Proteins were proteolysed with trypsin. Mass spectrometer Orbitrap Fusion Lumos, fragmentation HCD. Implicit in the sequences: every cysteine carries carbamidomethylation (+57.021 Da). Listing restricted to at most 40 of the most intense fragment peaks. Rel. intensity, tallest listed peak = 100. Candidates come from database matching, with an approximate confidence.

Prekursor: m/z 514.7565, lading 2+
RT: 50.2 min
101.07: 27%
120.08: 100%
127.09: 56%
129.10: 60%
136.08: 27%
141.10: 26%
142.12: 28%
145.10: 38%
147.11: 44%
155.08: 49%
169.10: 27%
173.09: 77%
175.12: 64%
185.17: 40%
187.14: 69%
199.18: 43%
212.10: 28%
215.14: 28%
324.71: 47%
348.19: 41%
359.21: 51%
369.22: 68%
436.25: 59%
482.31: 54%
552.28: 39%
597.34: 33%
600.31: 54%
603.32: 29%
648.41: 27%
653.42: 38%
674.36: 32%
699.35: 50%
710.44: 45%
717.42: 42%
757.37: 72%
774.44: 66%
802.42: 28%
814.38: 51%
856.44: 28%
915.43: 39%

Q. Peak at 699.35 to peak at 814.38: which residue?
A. Between the peaks lies a gap of 115.03, matching aspartate (D), for which the residue mass is 115.03.

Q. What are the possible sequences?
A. LTDFGFSNK
Reliability: 99%

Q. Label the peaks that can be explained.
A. F immonium = 120.08 | a2 = 187.14 | y1-H2O = 129.10 | y7 = 814.38 | y6 = 699.35 | y1 = 147.11 | y3 = 348.19 | y5 = 552.28 | y8 = 915.43 | b2 = 215.14